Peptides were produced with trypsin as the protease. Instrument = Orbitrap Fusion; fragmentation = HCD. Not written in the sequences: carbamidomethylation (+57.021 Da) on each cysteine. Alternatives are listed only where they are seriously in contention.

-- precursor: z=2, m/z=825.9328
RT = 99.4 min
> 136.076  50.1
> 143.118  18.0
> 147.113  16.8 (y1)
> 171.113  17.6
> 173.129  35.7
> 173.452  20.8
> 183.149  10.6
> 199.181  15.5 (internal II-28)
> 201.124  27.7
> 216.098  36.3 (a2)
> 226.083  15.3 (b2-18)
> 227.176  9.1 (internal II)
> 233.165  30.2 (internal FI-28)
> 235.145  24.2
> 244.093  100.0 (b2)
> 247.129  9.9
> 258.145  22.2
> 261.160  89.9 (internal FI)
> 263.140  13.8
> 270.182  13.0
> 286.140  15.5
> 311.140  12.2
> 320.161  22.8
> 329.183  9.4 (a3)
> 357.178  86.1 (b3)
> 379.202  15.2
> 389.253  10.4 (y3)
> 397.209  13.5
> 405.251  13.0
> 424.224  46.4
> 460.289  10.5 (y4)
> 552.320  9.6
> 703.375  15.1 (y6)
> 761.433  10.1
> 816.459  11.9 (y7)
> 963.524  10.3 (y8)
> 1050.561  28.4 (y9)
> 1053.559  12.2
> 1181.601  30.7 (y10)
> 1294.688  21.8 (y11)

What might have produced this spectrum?
NEIIMSFINEANKK, probability 99%

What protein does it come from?
Phosphoglucosamine mutase (glmM, Q8R6A7), residues 393 to 406.

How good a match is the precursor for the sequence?
That is an error of +3.8 ppm, since the calculated m/z is 825.9296.